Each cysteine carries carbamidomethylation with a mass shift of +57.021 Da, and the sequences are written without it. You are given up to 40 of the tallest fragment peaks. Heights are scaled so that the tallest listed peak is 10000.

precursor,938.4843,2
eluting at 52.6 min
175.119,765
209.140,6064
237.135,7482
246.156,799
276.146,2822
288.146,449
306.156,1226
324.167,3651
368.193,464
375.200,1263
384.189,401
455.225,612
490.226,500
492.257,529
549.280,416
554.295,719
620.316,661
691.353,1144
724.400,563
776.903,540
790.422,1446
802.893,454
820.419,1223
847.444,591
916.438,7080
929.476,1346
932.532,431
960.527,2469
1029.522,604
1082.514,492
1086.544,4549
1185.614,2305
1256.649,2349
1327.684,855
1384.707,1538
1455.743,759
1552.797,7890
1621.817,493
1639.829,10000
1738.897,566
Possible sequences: {"HVSPAGAAVGIPLSEDEAR": 0.99}
Monoisotopic mass: 1874.9486 Da
Error: +2.9 ppm
Explained intensity: 92%
Bond coverage: 15 of 18
From protein: Bifunctional purine biosynthesis protein ATIC (Atic, G3I1V4)
Position in protein: 267-285
Species: Cricetulus griseus
Residues whose order the peaks leave open: P12-E15
Identified fragments:
- y17, 1639.829
- y16, 1552.797
- b2, 237.135
- y8, 916.438
- a2, 209.140
- y10, 1086.544
- b3, 324.167
- b11, 960.527
- y12, 1256.649
- y11, 1185.614
- y14, 1384.707
- b9, 790.422
- precursor-H2O^2, 929.476
- y3, 375.200
- b3-H2O, 306.156
- y17^2, 820.419
- b8, 691.353
- y13, 1327.684
- y2, 246.156
- y1, 175.119
- y15, 1455.743
- b7, 620.316
- y9, 1029.522
- b10, 847.444
- y18, 1738.897
- y16^2, 776.903
- b5, 492.257
- y4, 490.226
- y17-H2O, 1621.817
- internal PAGAA, 368.193
- a11, 932.532
- b6, 549.280

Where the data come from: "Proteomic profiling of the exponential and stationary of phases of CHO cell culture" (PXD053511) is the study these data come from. Taxon: Cricetulus griseus. Sample details: strain: CHO-K1GS (non-antibody producing); material: cell pellet; medium: CD FortiCHO with 4 mM L-glutamine; treatment: cycloheximide before harvest; dose: 100 µg/ml for 5 min; time: 96 h (exponential phase). The peptides result from digestion with trypsin. Precursors were fragmented using HCD; instrument: Orbitrap Eclipse.